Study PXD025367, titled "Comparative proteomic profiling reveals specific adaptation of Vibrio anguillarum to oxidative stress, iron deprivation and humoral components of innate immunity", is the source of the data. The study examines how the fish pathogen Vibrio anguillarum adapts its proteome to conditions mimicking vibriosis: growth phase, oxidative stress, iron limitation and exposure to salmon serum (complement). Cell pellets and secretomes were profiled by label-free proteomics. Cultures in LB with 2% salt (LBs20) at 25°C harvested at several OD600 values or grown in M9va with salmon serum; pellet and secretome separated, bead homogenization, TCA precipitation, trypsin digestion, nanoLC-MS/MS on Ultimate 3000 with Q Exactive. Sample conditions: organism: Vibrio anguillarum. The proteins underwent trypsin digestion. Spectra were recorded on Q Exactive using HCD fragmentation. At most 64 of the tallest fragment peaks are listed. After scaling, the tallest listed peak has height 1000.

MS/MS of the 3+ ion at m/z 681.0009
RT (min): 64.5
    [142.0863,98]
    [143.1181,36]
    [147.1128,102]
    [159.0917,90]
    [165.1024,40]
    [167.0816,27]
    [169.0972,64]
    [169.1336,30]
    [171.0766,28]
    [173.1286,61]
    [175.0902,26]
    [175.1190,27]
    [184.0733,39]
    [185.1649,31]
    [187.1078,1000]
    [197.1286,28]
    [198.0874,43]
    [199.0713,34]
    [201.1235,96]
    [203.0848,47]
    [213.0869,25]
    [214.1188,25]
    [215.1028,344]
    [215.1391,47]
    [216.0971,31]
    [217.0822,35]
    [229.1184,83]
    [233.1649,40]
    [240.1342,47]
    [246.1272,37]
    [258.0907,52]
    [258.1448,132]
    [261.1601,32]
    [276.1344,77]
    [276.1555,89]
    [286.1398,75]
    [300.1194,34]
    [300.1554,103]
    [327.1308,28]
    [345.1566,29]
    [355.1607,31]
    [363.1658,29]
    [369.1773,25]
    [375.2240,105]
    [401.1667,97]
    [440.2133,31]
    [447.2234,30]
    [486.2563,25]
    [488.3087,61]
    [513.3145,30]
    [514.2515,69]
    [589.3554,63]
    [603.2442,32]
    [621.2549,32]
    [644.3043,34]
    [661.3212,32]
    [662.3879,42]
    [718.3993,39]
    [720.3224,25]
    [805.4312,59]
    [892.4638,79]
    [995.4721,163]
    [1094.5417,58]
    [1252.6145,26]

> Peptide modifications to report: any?
Modifications to report: none.

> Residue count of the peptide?
The peptide has 19 residues.

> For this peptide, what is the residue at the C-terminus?
K, lysine.

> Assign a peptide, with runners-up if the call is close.
DVADLFQSAVCSSETLVEK
Certainty: 99%

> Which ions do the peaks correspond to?
147.1128 y1, 175.0902 int. VC-CO, 187.1078 a2, 197.1286 int. TL-H2O, 198.0874 int. QS-H2O, 199.0713 int. SE-H2O, 201.1235 int. DL-CO, 203.0848 int. VC, 215.1028 b2, 215.1391 int. TL, 216.0971 int. QS, 217.0822 int. SE, 229.1184 int. DL, 233.1649 int. LF-CO, 258.1448 a3, 261.1601 int. LF, 276.1344 int. FQ, 276.1555 y2, 286.1398 b3, 300.1554 int. ADL, 345.1566 int. FQS-H2O, 363.1658 int. FQS, 375.2240 y3, 401.1667 b4, 447.2234 int. ADLF, 486.2563 a5, 488.3087 y4, 514.2515 b5, 589.3554 y5, 661.3212 b6, 718.3993 y6, 805.4312 y7, 892.4638 y8, 995.4721 y9, 1094.5417 y10, 1252.6145 y12